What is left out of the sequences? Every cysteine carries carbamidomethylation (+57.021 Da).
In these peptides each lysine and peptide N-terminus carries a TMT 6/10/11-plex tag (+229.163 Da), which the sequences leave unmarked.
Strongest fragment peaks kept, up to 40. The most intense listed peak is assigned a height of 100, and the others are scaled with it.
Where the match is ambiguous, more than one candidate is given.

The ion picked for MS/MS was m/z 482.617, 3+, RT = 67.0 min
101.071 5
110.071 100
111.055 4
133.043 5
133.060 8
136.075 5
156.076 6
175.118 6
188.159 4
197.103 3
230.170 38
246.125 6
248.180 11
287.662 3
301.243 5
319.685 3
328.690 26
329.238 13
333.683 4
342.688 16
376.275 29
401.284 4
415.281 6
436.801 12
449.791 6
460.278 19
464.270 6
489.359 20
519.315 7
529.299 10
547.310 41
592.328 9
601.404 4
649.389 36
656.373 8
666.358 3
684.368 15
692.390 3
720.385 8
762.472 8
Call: VMSHICLK
Match confidence: confident, 99%
Other candidates: none found
Mods: only the fixed ones; Chemical formula: C58[13C]8H114N14[15N]2O15S2; Backbone bonds with an ion: 7 of 7; Source protein: Albumin domain-containing protein (AFM, A0ABI7XFI2)
Peak labels:
y1 376.275
y2 489.359
y3 649.389
y4 762.472
b1 329.238
b2 460.278
b3 547.310
b4 684.368
b4(2+) 342.688
b3-H2O 529.299
b4-H2O 666.358
b4-H2O(2+) 333.683
a1 301.243
a3 519.315
a4 656.373
Imm-H 110.071
Imm-C(cam) 133.043
tag ion 230.170

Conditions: Sample species: Felis catus. Recorded for this sample: material: serum. Digestion: trypsin. Instrument of acquisition: Q Exactive.